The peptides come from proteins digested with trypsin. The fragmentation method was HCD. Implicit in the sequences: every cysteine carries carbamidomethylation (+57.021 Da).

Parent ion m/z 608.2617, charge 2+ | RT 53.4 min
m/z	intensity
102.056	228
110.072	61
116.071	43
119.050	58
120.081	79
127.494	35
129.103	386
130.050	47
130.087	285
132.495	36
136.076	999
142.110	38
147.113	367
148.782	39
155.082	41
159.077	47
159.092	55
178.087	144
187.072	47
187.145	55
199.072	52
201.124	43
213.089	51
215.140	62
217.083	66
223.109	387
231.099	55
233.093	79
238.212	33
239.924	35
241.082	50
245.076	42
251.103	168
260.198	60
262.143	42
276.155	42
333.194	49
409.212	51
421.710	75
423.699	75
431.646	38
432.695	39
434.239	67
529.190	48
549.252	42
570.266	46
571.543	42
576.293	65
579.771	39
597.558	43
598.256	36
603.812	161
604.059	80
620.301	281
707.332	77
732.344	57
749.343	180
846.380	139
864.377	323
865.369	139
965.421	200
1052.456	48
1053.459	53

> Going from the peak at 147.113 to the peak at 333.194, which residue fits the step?
With a residue mass of 186.079, tryptophan (W) matches the gap of 186.081.

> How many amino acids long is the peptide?
It contains 10 residues.

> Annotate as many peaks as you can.
m/z 147.11: y1+
m/z 333.19: y2+
m/z 434.24: y3+
m/z 620.30: y5+
m/z 749.34: y6+
m/z 864.38: y7+
m/z 432.70: y7++
m/z 965.42: y8+
m/z 1052.46: y9+
m/z 251.10: b2+
m/z 129.10: y1-H2O+
m/z 130.09: y1-NH3+
m/z 233.09: b2-H2O+
m/z 223.11: a2+
m/z 159.08: int(EG-CO)
m/z 187.07: int(EG)
m/z 199.07: int(TN[Deamidated]-H2O)
m/z 213.09: int(ET-H2O)
m/z 217.08: int(TN[Deamidated])
m/z 231.10: int(ET)
m/z 245.08: int(N[Deamidated]E)
m/z 102.06: Imm-E
m/z 136.08: Imm-Y
m/z 159.09: Imm-W
m/z 1053.46: y9+ isotope

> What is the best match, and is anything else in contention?
YSTN[Deamidated]EGETWK
Reliability: 90%
Runners-up: nothing close

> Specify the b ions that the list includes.
b2.

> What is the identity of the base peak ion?
Assignment for m/z 136.076: Imm-Y, i.e. the immonium ion of tyrosine.

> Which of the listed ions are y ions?
y1, y2, y3, y5, y6, y7, y8 and y9.

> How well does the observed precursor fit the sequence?
Theoretical m/z = 608.2619, thus error = -0.2 ppm.